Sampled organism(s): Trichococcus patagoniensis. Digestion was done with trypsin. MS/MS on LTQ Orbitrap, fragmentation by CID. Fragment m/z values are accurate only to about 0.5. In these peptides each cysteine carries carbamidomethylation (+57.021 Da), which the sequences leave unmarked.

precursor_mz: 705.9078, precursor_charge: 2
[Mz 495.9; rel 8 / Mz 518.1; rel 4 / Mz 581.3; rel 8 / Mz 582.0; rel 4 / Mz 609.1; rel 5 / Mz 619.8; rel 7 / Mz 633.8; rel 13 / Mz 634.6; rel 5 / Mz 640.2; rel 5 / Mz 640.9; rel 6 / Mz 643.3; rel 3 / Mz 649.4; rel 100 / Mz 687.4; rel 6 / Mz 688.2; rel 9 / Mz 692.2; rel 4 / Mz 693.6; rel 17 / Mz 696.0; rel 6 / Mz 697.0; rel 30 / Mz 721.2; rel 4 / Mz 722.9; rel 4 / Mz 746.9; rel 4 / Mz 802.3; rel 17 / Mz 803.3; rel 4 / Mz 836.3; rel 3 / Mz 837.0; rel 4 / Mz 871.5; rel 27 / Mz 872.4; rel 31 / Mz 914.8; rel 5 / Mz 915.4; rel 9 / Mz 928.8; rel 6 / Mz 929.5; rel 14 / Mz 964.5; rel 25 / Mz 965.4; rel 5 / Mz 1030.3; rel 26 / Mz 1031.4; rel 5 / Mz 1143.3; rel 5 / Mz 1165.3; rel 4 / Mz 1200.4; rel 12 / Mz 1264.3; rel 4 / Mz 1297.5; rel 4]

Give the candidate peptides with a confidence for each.
  IPGIDINGLNGTVK, high

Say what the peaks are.
y5 at 518.1 | a6 at 581.3 | b6 at 609.1 | y13^2 at 649.4 | y7 at 688.2 | precursor-18^2 at 697.0 | y8 at 802.3 | y8 13C at 803.3 | y9 at 915.4 | y10 at 1030.3 | y10 13C at 1031.4 | b12 at 1165.3 | y12 at 1200.4 | y13 at 1297.5

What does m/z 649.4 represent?
m/z: 649.4 | Ion: y13^2 | Description: the last 13 residues (PGIDINGLNGTVK), charge 2+

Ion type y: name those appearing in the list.
y5, y7, y8, y9, y10, y12 and y13.